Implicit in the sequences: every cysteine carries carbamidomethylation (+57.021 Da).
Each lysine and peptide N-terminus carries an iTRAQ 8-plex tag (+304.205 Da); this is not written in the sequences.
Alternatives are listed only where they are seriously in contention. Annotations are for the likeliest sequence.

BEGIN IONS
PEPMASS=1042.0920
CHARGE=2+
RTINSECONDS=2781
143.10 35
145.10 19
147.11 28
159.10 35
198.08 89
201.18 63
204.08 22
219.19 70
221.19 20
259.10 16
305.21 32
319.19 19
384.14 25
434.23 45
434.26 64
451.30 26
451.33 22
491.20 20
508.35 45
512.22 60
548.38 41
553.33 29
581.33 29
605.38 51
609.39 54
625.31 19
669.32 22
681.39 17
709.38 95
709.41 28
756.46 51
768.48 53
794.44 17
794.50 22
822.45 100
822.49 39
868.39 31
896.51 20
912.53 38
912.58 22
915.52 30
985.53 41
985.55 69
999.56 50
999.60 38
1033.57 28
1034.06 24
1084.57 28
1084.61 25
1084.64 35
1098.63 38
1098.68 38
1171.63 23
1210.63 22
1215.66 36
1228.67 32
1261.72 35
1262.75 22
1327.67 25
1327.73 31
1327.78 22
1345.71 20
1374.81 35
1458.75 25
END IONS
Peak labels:
m/z 508.35: y2
m/z 609.39: y3
m/z 756.46: y4
m/z 912.53: y6
m/z 999.56: y7
m/z 1098.63: y8
m/z 1261.72: y9
m/z 1374.81: y10
m/z 434.26: b1
m/z 581.33: b2
m/z 709.38: b3
m/z 822.45: b4
m/z 985.53: b5
m/z 1084.61: b6
m/z 1171.63: b7
m/z 1228.67: b8
m/z 1327.73: b9
m/z 1210.63: b8-H2O
m/z 553.33: a2
m/z 681.39: a3
m/z 1033.57: precursor-NH3^2+
m/z 305.21: cleaved tag
Call: EFQLYVSGVFTGK
P(correct): 0.99
PTMs: only the fixed ones | Calculated monoisotopic mass: 2082.1611 Da | Matched intensity: 40% | Bonds covered: 11 of 12 | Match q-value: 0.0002 | Protein match: Cysteine proteinase (Ahy_B06g085984, A0A444YW80) | Location: 280-292 | Protein's organism: Arachis hypogaea

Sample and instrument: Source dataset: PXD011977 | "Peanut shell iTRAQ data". The sample originates from Arachis hypogaea. Conditions of this sample: run type: fraction series; material: shell; extract: high-pH reversed-phase peptide fraction; itraq channels: mixed treatment conditions. Peptides were produced with trypsin as the protease. Spectra were acquired on TripleTOF 5600.